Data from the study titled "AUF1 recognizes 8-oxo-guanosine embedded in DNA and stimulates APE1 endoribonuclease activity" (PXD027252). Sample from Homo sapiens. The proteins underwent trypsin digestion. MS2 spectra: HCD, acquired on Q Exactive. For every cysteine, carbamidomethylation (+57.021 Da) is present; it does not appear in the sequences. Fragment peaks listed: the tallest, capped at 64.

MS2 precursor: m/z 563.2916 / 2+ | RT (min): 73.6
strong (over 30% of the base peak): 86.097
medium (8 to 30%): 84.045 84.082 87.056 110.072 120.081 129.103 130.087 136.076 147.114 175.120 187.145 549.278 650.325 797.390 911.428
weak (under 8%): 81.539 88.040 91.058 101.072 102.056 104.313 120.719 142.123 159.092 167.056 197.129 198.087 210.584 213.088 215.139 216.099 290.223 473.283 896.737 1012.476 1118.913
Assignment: ITNFTTSWR
Estimated probability: 99%
Modified residues: none
Molecular formula: C51H76N14O15
Calculated mass: 1124.5615 Da
Precursor mass error: +6.4 ppm
Cleavages seen: 6 of 8
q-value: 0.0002
Neutral mass: 1124.569 Da
Identified fragments: 175.120: y1, 549.278: y4, 650.325: y5, 797.390: y6, 911.428: y7, 1012.476: y8, 215.139: b2, 197.129: b2-H2O, 187.145: a2, 198.087: int(TN-H2O), 216.099: int(TN), 86.097: Imm-L/I, 87.056: Imm-N, 120.081: Imm-F, 159.092: Imm-W